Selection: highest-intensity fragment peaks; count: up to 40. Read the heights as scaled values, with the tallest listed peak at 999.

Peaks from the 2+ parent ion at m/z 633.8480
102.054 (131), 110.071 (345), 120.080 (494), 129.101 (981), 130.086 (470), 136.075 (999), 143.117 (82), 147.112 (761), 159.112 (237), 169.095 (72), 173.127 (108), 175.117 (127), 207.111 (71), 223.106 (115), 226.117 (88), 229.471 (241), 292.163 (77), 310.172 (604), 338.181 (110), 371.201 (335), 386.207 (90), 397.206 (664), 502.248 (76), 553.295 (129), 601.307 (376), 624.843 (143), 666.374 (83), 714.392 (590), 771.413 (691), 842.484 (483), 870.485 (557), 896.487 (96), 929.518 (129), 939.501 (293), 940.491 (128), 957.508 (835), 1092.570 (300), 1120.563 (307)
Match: RVDMVIGVSYK
Estimated confidence: 99%
Modifications: none; Chemical formula: C56H95N15O16S; Calculated mass: 1265.6802 Da; Intensity explained: 82%; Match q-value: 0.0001; Protein: Small-conductance mechanosensitive channel (VC_0480, Q9KUN5); Protein positions: 191-201; Taxon: Vibrio cholerae; Stretches of unproven order: R1-D3
Assignments: imm(Y) 136.08, y1-H2O 129.10, b9 957.51, y1 147.11, b7 771.41, y3 397.21, y2 310.17, b6 714.39, b8 870.49, a8 842.48, y1-NH3 130.09, b5 601.31, b3 371.20, b10 1120.56, y10-H2O 1092.57, b9-H2O 939.50, precursor-H2O 2+ 624.84, y5 553.30, a9 929.52, b9-NH3 940.49, y8 896.49, b7 2+ 386.21, y6 666.37, y2-H2O 292.16, b4 502.25

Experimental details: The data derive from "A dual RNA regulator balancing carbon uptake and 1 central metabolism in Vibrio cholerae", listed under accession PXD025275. Sample from Vibrio cholerae O1 biovar El Tor str. N16961. Recorded for this sample: material: cell lysate immunoprecipitate; genotype: wild type with SPA-tagged vcdP over-expression plasmid; treatment: anti-FLAG pull-down; medium: LB; time: mid-log phase. Proteolytic enzyme: trypsin. Setup: Q Exactive Plus, HCD.